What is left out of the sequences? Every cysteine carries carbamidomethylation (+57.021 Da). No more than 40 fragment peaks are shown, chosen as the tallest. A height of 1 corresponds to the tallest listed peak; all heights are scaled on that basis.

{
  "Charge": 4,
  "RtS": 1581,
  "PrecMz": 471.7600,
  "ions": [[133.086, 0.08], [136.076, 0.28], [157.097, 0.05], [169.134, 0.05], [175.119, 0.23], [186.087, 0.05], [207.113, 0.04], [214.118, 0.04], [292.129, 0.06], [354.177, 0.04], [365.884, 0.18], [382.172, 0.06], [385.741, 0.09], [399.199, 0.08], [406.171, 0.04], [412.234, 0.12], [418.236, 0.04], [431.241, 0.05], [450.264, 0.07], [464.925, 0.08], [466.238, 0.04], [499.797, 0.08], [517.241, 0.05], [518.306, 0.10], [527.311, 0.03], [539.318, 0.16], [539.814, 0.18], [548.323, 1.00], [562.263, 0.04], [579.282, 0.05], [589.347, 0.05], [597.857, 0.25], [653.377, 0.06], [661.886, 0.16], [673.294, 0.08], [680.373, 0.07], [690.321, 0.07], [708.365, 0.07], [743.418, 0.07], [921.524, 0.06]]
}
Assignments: 175.119 -> y1 +R | 385.741 -> y6 2+ | 450.264 -> y7 2+ +E | 499.797 -> y8 2+ +V | 548.323 -> y9 2+ +P | 365.884 -> y9 3+ | 597.857 -> y10 2+ +V | 661.886 -> y11 2+ +Q | 743.418 -> y12 2+ +Y | 157.097 -> b2 +VG | 214.118 -> b3 +G | 399.199 -> b5 +AN | 562.263 -> b6 +Y | 690.321 -> b7 +Q | 539.318 -> y9-H2O 2+ | 539.814 -> y9-NH3 2+ | 589.347 -> y10-NH3 2+ | 653.377 -> y11-NH3 2+ | 382.172 -> b5-NH3 | 673.294 -> b7-NH3 | 186.087 -> int AN | 292.129 -> int YQ | 406.171 -> int NYQ | 136.076 -> immonium Y
Plausible peptides:
1. VGGANYQVPVEVRPSRR	99%
Modified residues: none; Chemical formula: C81H134N28O24; Calculated mass: 1883.0126 Da; Cleavages seen: 10 of 16; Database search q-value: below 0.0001; Taxon: Cupriavidus necator; Order taken from the database: V1-G2, A4-N5, V12-R16

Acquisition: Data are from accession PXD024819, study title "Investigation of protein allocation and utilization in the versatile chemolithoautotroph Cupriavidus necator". Species of origin: Cupriavidus necator H16. Conditions of this sample: strain: H16 (DSM 428); genome: GCA_000009285.2; material: whole cells; setting: chemostat steady state; medium: minimal medium, ammonium limitation (fructose carbon source); dilution rate: 0.25 per hour. Digestion protease: trypsin. Data were collected with HCD fragmentation on Q Exactive HF.